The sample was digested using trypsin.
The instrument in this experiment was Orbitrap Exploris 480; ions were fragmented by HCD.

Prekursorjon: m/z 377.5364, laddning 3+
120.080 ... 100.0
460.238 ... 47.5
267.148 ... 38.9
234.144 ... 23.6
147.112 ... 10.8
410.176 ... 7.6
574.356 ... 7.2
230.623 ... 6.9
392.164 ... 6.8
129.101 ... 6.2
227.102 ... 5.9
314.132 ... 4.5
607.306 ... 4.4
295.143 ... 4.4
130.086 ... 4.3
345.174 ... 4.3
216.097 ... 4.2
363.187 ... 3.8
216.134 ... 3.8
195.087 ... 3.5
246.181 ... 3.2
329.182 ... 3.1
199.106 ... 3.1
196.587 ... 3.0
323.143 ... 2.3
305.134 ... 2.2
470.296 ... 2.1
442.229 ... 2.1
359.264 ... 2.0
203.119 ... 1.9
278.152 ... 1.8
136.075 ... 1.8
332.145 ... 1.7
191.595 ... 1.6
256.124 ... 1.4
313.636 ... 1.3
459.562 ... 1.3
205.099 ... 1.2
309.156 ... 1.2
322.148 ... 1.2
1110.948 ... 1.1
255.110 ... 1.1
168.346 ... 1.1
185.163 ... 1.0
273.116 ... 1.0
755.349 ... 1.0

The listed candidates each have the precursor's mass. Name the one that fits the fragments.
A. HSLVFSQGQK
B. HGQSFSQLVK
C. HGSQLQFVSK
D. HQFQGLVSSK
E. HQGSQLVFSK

B, namely HGQSFSQLVK.

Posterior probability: 99%
Assigned peaks: 120.080 [imm F]; 129.101 [y1-H2O+]; 130.086 [y1-NH3+]; 147.112 [y1+]; 195.087 [b2+]; 196.587 [b4-H2O++]; 216.097 [internal QS]; 246.181 [y2+]; 255.110 [internal GQS-H2O]; 273.116 [internal GQS]; 305.134 [b3-H2O+]; 313.636 [b6-H2O++]; 314.132 [b6-NH3++]; 323.143 [b3+]; 329.182 [internal SQL]; 359.264 [y3+]; 392.164 [b4-H2O+]; 410.176 [b4+]; 470.296 [y4-NH3+]; 574.356 [y5+]